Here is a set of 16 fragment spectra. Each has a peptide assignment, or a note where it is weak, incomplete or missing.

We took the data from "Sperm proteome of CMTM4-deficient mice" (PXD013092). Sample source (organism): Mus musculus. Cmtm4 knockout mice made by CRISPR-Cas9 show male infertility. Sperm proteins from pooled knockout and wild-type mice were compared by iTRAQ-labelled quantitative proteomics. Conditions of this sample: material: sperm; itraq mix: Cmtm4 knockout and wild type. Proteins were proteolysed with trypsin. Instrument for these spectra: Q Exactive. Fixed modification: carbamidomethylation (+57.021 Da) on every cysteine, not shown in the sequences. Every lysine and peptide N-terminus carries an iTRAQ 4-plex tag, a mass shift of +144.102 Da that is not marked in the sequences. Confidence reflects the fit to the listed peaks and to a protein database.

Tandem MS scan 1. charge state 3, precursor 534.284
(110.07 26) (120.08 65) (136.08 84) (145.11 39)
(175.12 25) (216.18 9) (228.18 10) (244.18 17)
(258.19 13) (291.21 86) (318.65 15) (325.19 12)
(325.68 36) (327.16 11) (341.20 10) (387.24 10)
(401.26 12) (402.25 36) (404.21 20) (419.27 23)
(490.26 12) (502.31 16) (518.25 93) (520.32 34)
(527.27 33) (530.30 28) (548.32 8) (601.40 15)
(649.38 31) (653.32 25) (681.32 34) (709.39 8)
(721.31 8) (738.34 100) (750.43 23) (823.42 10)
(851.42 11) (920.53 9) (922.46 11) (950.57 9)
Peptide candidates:
* VCNYGLTFT[-18.0106]QK (80%)
* VCNYGLT[-18.0106]FTQK (5%)
Peaks accounted for, taking the likeliest candidate:
mz,ion
120.08,imm(F)
136.08,imm(Y)
145.11,whole tag
216.18,a1
244.18,b1
291.21,y1
325.19,y4²⁺
401.26,y2-H2O
402.25,y2-NH3
404.21,b2
419.27,y2
490.26,a3
502.31,y3
518.25,b3
649.38,y4
653.32,a4
681.32,b4
721.31,b5-NH3
738.34,b5
750.43,y5
823.42,a6
851.42,b6
920.53,y7

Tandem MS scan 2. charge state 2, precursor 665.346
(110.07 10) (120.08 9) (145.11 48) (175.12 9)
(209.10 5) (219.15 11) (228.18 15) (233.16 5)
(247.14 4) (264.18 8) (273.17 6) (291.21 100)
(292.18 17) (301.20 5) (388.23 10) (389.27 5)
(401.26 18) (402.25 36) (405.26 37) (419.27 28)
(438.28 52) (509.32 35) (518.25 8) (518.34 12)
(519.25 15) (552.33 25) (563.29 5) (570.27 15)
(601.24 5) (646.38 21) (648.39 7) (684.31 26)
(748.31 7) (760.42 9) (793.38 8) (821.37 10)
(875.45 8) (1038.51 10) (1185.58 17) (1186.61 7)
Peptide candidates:
* FYN[+0.9840]NHAFK (99%)
Mods: deamidation on N3; Monoisotopic mass: 1328.6757 Da
Peaks accounted for:
mz,ion
110.07,imm(H)
120.08,imm(F)
145.11,whole tag
209.10,internal HA
264.18,a1
291.21,y1
292.18,b1
438.28,y2
509.32,y3
570.27,b3
646.38,y4
684.31,b4
760.42,y5
793.38,a5
821.37,b5
875.45,y6
1038.51,y7

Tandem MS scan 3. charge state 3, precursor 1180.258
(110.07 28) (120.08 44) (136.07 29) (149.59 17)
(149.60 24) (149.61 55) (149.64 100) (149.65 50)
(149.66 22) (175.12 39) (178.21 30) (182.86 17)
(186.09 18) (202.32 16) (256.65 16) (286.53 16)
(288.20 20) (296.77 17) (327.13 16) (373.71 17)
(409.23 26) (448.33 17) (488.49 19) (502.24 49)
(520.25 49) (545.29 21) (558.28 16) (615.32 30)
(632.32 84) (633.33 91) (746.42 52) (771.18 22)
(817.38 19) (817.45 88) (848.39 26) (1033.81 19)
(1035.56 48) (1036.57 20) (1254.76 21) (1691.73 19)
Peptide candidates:
* NSSSIIAFAVGGQYVPGN[+0.9840]GFSLIGAHTDSPCLR selected as M+1 (70%)
* NSSSIIAFAVGGQYVPGNGFSLIGAHTDSPCLR selected as M+2 (10%)
* NSSSIIAFAVGGQ[+0.9840]YVPGNGFSLIGAHTDSPCLR selected as M+1 (5%)
Peaks accounted for, taking the likeliest candidate:
mz,ion
110.07,imm(H)
120.08,imm(F)
136.07,imm(Y)
175.12,y1
186.09,internal GQ
288.20,y2
327.13,internal PGN[+0.9840]G
502.24,b4-H2O
520.25,b4
545.29,y4
615.32,b5-H2O
632.32,y5
633.33,b5
746.42,b6
817.45,b7
848.39,y7
1035.56,b9

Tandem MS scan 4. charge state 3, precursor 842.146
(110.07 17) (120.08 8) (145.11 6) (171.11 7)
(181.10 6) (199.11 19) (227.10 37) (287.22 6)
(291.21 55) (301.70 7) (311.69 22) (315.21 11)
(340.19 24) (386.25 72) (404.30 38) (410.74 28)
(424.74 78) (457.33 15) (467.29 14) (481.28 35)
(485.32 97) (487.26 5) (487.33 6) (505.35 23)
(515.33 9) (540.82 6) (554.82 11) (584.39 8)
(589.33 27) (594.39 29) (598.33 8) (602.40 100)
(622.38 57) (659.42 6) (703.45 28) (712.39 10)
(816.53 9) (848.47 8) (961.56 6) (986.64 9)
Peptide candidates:
* GIAVHPELFSIDN[+0.9840]GLLTPTLK (95%)
Mods: deamidation on N13; Monoisotopic mass: 2523.4192 Da
Peaks accounted for:
mz,ion
110.07,imm(H)
120.08,imm(F)
145.11,whole tag
171.11,internal AV
181.10,internal TP-H2O
199.11,internal TP
227.10,internal PE
287.22,a2
291.21,y1
301.70,y4²⁺
311.69,b5²⁺
315.21,b2
340.19,internal PEL
386.25,b3
404.30,y2
424.74,b7²⁺
457.33,a4
481.28,b8²⁺
485.32,b4
487.26,internal PELF
487.33,y3-H2O
505.35,y3
554.82,b9²⁺
584.39,y4-H2O
589.33,b10-H2O²⁺
594.39,a5
598.33,b10²⁺
602.40,y4
622.38,b5
703.45,y5
712.39,b12²⁺
816.53,y6
848.47,b7
961.56,b8
986.64,y8

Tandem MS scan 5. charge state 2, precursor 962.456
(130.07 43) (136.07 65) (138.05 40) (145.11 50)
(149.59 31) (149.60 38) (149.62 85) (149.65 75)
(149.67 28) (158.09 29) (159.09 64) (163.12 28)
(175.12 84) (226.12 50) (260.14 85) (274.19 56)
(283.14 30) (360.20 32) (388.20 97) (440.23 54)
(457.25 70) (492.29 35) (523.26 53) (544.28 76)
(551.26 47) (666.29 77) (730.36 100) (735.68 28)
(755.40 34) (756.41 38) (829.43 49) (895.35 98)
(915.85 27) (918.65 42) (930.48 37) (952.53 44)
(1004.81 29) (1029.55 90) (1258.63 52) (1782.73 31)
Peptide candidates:
* N[+0.9840]QYDNDVTVWSPQGR (99%)
Mods: deamidation on N1; Monoisotopic mass: 1922.8881 Da
Peaks accounted for:
mz,ion
136.07,imm(Y)
145.11,whole tag
158.09,y1-NH3
159.09,imm(W)
175.12,y1
226.12,internal PQ
260.14,b1
283.14,internal PQG
360.20,y3
388.20,b2
440.23,y4-NH3
457.25,y4
523.26,a3
544.28,y5
551.26,b3
666.29,b4
730.36,y6
829.43,y7
895.35,b6
930.48,y8
1029.55,y9
1258.63,y11

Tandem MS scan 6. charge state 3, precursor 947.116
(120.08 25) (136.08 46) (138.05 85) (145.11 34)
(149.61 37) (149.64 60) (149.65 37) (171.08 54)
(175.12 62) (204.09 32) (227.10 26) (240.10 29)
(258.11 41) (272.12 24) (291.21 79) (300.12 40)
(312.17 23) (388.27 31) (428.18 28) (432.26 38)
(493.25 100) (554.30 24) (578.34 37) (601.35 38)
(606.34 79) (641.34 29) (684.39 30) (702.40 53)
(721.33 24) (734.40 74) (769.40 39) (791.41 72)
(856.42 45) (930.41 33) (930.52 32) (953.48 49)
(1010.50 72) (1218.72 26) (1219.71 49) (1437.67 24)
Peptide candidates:
* GFSGLQGPP[+15.9949]GSP[+15.9949]GSP[+15.9949]GEQGPSGASGPAGPR (35%)
Peaks accounted for:
mz,ion
120.08,imm(F)
145.11,whole tag
171.08,internal P[+15.9949]G
175.12,y1
240.10,internal EQ-H2O
258.11,internal EQ
300.12,internal P[+15.9949]GE
312.17,y3-NH3
428.18,internal P[+15.9949]GEQ
493.25,b4
554.30,y6
578.34,a5
606.34,b5
641.34,y7
734.40,b6
769.40,y9
791.41,b7
856.42,y10
953.48,y11
1010.50,y12
1437.67,y16

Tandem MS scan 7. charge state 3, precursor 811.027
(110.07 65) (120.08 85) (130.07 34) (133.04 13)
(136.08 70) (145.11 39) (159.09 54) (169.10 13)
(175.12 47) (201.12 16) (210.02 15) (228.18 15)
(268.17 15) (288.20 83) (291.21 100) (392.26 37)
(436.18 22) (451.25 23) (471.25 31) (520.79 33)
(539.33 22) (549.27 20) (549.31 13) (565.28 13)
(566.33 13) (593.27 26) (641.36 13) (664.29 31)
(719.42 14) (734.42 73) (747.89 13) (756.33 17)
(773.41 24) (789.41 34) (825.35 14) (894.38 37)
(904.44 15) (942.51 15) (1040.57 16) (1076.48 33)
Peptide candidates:
* MCIN[+0.9840]TEWGAFGDDGSLEDIR (90%)
Mods: deamidation on N4; Monoisotopic mass: 2430.0590 Da
Peaks accounted for:
mz,ion
120.08,imm(F)
133.04,imm(C(cam))
145.11,whole tag
159.09,imm(W)
175.12,y1
288.20,y2
436.18,b2
549.27,b3
664.29,b4
789.41,y7
825.35,y15-NH3²⁺
894.38,b6
904.44,y8
1076.48,y10

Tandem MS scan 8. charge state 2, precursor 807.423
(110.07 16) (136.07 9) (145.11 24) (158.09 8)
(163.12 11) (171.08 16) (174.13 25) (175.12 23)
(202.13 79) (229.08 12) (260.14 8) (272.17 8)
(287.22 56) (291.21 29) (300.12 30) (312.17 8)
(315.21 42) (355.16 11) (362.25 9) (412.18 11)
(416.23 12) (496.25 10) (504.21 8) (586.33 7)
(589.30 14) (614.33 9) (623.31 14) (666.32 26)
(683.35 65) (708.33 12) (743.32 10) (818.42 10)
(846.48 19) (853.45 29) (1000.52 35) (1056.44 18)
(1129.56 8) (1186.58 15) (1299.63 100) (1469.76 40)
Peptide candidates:
* GLP[+15.9949]GEFGLP[+15.9949]GP[+15.9949]AGPR (70%)
Peaks accounted for:
mz,ion
145.11,whole tag
158.09,y1-NH3
171.08,internal P[+15.9949]G
174.13,a1
175.12,y1
202.13,b1
272.17,y2
287.22,a2
300.12,internal P[+15.9949]GE
312.17,y3-NH3
315.21,b2
355.16,internal P[+15.9949]GP[+15.9949]A
412.18,internal P[+15.9949]GP[+15.9949]AG
496.25,y5-NH3
504.21,internal P[+15.9949]GEFG
586.33,a5
614.33,b5
666.32,y7-NH3
683.35,y7
818.42,b7
853.45,y9
1000.52,y10
1129.56,y11
1186.58,y12
1299.63,y13

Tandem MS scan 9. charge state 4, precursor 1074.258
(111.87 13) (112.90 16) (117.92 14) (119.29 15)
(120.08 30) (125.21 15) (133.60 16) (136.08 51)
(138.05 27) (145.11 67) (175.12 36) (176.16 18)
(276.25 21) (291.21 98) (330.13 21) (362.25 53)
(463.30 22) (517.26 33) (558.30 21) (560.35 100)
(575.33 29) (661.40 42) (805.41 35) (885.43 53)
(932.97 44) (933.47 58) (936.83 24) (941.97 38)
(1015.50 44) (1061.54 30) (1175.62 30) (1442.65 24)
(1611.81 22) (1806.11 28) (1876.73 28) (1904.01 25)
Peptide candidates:
* SQSTGSLQQLPHMETLM[+15.9949]VLCYSIMEN[+0.9840]TCTMTPTAK (50%)
* SQSTGSLQQLPHMETLM[+15.9949]VLCYSIMENTCTMTPTAK selected as M+1 (25%)
* SQSTGSLQQLPHMETLMVLCYSIMENTCTM[+15.9949]TPTAK selected as M+1 (10%)
* SQSTGSLQQLPHMETLMVLCYSIM[+15.9949]ENTCTMTPTAK selected as M+1 (5%)
Peaks accounted for, taking the likeliest candidate:
mz,ion
136.08,imm(Y)
145.11,whole tag
291.21,y1
362.25,y2
463.30,y3
560.35,y4
661.40,y5
805.41,b7
885.43,b15²⁺
932.97,b16-H2O²⁺
933.47,b8
941.97,b16²⁺
1015.50,b17²⁺
1061.54,b9

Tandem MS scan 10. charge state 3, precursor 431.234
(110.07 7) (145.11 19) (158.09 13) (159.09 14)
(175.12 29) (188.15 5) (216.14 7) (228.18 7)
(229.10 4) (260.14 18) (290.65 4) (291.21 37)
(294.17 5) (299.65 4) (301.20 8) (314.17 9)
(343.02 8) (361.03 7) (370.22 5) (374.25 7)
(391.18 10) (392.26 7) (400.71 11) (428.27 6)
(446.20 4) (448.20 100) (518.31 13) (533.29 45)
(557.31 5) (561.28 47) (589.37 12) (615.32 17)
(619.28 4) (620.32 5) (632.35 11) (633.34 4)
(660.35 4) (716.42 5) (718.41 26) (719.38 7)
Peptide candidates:
* DMGLVNS[-18.0106]GTK (45%)
* DMGLVNSGT[-18.0106]K (40%)
Peaks accounted for, taking the likeliest candidate:
mz,ion
145.11,whole tag
216.14,y3-H2O²⁺
260.14,b1
291.21,y1
374.25,y2-H2O
391.18,b2
392.26,y2
448.20,b3
518.31,y4
533.29,a4
561.28,b4
615.32,y5-NH3
632.35,y5
660.35,b5

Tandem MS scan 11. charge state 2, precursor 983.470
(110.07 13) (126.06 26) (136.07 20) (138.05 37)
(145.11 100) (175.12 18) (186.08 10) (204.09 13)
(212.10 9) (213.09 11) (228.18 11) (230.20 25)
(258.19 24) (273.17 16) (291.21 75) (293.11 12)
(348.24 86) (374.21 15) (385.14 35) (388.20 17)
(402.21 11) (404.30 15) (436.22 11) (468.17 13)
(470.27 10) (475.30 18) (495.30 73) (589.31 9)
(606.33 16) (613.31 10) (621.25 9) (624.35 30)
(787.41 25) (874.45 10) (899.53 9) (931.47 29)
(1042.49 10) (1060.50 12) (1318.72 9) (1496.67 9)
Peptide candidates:
* LPN[+0.9840]GDTYEGSYEFGK (90%)
Mods: deamidation on N3; Monoisotopic mass: 1964.9247 Da
Peaks accounted for:
mz,ion
136.07,imm(Y)
145.11,whole tag
213.09,internal PN[+0.9840]
230.20,a1
258.19,b1
291.21,y1
293.11,internal YE
348.24,y2
385.14,internal PN[+0.9840]GD
470.27,b3
495.30,y3
606.33,y4-H2O
624.35,y4
787.41,y5
874.45,y6
931.47,y7
1042.49,y8-H2O
1060.50,y8
1496.67,y12

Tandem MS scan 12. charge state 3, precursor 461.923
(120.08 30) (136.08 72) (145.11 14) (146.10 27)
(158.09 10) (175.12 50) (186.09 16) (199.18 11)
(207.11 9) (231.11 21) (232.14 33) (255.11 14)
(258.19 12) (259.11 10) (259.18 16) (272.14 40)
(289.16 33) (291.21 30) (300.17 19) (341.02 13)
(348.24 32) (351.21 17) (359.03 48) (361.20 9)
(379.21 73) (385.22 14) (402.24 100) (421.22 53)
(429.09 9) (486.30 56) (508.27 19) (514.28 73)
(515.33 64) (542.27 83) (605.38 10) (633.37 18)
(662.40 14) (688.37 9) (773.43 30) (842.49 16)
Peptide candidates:
* SFYPT[-18.0106]FLINR (90%)
Mods: dehydration on T5; Monoisotopic mass: 1382.7469 Da
Peaks accounted for:
mz,ion
120.08,imm(F)
136.08,imm(Y)
145.11,whole tag
158.09,y1-NH3
175.12,y1
231.11,internal T[-18.0106]F
232.14,b1
272.14,y2-NH3
289.16,y2
351.21,a2
361.20,b2-H2O
379.21,b2
385.22,y3-NH3
402.24,y3
514.28,a3
515.33,y4
542.27,b3
662.40,y5
842.49,y7

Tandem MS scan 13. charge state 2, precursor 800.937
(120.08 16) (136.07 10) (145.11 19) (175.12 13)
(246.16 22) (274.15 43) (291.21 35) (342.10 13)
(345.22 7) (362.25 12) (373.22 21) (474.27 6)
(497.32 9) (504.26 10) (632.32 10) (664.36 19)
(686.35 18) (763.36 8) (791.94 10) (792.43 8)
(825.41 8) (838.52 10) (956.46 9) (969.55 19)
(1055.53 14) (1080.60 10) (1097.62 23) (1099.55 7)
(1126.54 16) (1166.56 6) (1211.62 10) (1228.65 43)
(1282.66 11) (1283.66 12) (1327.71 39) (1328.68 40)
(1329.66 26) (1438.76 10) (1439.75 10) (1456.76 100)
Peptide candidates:
* EVMQMLVELAK + a sodium ion in place of a proton (+21.982 Da) (site open) (90%)
Peaks accounted for:
mz,ion
145.11,whole tag
246.16,a1
274.15,b1
291.21,y1
345.22,a2
362.25,y2
373.22,b2
504.26,b3
632.32,b4
664.36,y10²⁺
763.36,b5
791.94,parent-H2O²⁺
792.43,parent-NH3²⁺
838.52,y6
969.55,y7
1097.62,y8
1126.54,b8
1211.62,y9-NH3
1228.65,y9
1327.71,y10

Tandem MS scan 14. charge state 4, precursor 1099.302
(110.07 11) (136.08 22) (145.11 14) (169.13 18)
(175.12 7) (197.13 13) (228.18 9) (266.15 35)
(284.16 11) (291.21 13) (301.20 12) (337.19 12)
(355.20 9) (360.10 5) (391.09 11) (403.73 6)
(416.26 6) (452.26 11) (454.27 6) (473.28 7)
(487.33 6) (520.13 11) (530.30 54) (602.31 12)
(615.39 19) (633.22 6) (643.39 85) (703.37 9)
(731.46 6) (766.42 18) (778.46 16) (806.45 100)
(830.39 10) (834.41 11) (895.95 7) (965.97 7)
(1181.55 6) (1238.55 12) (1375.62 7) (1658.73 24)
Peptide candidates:
* ALSGGLYPVSAVLCDDEIMLTIKPGEHGSTYGGNPLGCR selected as M+1 (90%)
Mods: only the fixed ones; Monoisotopic mass: 4392.1796 Da
Peaks accounted for:
mz,ion
110.07,imm(H)
136.08,imm(Y)
145.11,whole tag
169.13,internal PV-CO
175.12,y1
197.13,internal PV
266.15,internal PVS-H2O
284.16,internal PVS
355.20,internal PVSA
360.10,internal DDE
391.09,internal CDD
416.26,b3
473.28,b4
487.33,internal TIK
520.13,internal CDDE
530.30,b5
602.31,y5
615.39,a6
643.39,b6
778.46,a7
806.45,b7
830.39,y8
965.97,y17²⁺
1181.55,y11
1238.55,y12
1375.62,y13
1658.73,y16

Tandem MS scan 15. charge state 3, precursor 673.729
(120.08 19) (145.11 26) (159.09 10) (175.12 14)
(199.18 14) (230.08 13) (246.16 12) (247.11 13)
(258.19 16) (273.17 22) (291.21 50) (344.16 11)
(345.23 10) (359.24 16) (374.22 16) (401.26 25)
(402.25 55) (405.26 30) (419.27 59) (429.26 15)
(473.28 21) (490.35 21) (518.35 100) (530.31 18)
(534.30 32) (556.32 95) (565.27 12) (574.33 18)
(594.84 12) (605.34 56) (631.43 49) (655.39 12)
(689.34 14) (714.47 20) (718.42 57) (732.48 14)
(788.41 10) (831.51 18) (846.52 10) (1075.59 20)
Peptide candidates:
* IFLLTNNN[+0.9840]LLLADQK (55%)
* IFLLTNN[+0.9840]NLLLADQK (45%)
Peaks accounted for, taking the likeliest candidate:
mz,ion
120.08,imm(F)
145.11,whole tag
230.08,internal NN[+0.9840]
258.19,b1
291.21,y1
401.26,y2-H2O
402.25,y2-NH3
405.26,b2
419.27,y2
490.35,a3
518.35,b3
534.30,y3
605.34,y4
631.43,b4
714.47,b5-H2O
718.42,y5
732.48,b5
831.51,y6
846.52,b6
1075.59,b8

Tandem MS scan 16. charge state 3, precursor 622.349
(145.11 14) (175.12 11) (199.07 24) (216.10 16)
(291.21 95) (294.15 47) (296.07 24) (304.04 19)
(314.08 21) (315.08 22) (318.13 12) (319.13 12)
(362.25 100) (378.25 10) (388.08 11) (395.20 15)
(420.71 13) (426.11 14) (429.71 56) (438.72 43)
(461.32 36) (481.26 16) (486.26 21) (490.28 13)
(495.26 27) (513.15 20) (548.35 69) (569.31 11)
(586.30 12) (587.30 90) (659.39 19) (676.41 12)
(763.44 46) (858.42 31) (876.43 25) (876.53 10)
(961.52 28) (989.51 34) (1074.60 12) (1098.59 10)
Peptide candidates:
* RGNN[+0.9840]TTSLLSQSVAK (80%)
* RGN[+0.9840]NTTSLLSQSVAK (15%)
Peaks accounted for, taking the likeliest candidate:
mz,ion
145.11,whole tag
216.10,internal SQ
291.21,y1
294.15,b4²⁺
318.13,internal N[+0.9840]TT
362.25,y2
395.20,b6²⁺
429.71,b7-H2O²⁺
438.72,b7²⁺
461.32,y3
486.26,b8-H2O²⁺
495.26,b8²⁺
548.35,y4
587.30,b4
659.39,y5-NH3
676.41,y5
763.44,y6
858.42,b7-H2O
876.43,b7
876.53,y7
961.52,a8
989.51,b8